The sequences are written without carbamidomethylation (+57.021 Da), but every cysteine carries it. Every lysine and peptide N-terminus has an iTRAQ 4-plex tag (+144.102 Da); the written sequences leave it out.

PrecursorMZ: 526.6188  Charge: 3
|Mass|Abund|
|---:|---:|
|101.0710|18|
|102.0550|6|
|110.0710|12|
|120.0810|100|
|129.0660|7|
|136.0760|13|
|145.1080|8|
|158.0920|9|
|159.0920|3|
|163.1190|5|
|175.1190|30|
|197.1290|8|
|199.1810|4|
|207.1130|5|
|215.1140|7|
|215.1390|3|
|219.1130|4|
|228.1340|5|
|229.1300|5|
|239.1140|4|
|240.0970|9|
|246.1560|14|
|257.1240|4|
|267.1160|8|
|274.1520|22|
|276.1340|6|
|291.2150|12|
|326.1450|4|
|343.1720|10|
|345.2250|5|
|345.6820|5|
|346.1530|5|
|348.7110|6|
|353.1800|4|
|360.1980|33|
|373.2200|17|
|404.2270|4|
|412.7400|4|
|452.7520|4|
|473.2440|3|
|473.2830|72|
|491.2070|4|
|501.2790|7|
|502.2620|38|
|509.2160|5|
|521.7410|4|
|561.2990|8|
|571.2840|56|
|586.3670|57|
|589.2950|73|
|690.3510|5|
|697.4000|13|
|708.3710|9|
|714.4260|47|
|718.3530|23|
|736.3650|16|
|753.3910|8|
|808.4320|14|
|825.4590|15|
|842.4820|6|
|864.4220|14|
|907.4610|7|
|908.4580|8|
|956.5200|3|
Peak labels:
175.1190: y1 +R
246.1560: y2 +A
360.1980: y3 +N
473.2830: y4 +L
586.3670: y5 +L
714.4260: y6 +Q
842.4820: y7 +Q
274.1520: b1 +E
373.2200: b2 +V
502.2620: b3 +E
589.2950: b4 +S
736.3650: b5 +F
864.4220: b6 +Q
158.0920: y1-NH3
229.1300: y2-NH3
343.1720: y3-NH3
697.4000: y6-NH3
825.4590: y7-NH3
571.2840: b4-H2O
718.3530: b5-H2O
345.2250: a2
561.2990: a4
708.3710: a5
228.1340: int. LN
257.1240: int. QQ
276.1340: int. FQ
101.0710: imm. Q
102.0550: imm. E
120.0810: imm. F
145.1080: tag ion
Proposed peptide: EVESFQQLLNAR (near certain)
PTMs: only the fixed ones; Formula: C66[13C]3H112N19[15N]O22; Monoisotopic mass: 1576.8331 Da; Cleavages seen: 11 of 11; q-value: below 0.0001; Protein's organism: Mus musculus; Measured neutral mass: 1576.835 Da

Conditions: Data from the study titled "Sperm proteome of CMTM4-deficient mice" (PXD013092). Sample source (organism): Mus musculus. Conditions of this sample: material: sperm; itraq mix: Cmtm4 knockout and wild type. Proteins were cut into peptides with trypsin. Mass spectrometer: Q Exactive.